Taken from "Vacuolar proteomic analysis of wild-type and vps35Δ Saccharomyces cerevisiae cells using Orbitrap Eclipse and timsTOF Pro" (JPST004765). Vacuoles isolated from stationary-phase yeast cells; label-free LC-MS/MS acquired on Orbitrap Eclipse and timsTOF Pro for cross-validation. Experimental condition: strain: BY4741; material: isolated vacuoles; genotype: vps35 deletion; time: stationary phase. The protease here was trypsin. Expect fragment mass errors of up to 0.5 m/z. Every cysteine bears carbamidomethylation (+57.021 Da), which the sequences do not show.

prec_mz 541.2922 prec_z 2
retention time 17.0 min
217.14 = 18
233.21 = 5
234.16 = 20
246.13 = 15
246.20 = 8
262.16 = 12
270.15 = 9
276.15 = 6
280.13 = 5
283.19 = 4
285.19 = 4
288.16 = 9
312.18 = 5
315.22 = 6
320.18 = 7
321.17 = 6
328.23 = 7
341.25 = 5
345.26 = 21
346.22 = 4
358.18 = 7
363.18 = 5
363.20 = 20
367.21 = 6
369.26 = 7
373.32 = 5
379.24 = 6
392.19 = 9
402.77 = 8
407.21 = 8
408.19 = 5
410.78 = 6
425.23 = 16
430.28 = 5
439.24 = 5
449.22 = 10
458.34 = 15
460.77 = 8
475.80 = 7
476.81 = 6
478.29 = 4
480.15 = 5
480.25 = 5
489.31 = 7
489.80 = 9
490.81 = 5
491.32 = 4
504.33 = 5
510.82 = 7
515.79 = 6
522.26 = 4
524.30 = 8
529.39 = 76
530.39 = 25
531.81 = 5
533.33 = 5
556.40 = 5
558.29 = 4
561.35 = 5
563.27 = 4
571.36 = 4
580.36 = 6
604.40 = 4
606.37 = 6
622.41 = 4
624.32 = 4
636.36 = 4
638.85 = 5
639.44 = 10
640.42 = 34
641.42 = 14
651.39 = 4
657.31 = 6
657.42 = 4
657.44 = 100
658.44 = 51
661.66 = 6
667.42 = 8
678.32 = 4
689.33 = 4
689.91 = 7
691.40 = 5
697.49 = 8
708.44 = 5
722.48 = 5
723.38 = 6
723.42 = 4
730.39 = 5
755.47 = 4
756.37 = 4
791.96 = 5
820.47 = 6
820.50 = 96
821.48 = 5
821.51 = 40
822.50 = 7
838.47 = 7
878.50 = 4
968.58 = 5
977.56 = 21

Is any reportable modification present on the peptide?
Nope.

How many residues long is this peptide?
9 residues.

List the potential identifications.
NFYQALVAR (confidence 99%)

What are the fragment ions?
657.44 [y6] | 820.50 [y7] | 529.39 [y5] | 658.44 [y6 isotope] | 640.42 [y6-NH3] | 530.39 [y5 isotope] | 345.26 [y3] | 234.16 [a2] | 425.23 [b3] | 246.13 [y2] | 458.34 [y4] | 641.42 [y6-NH3 isotope] | 262.16 [b2] | 639.44 [y6-H2O] | 407.21 [b3-H2O] | 328.23 [y3-NH3] | 606.37 [b5-H2O] | 821.48 [y7 isotope] | 624.32 [b5]

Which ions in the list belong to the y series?
y2, y3, y4, y5, y6 and y7.

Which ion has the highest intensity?
The signal at m/z 657.44 corresponds to y6, namely the last 6 residues (QALVAR), charge 1+.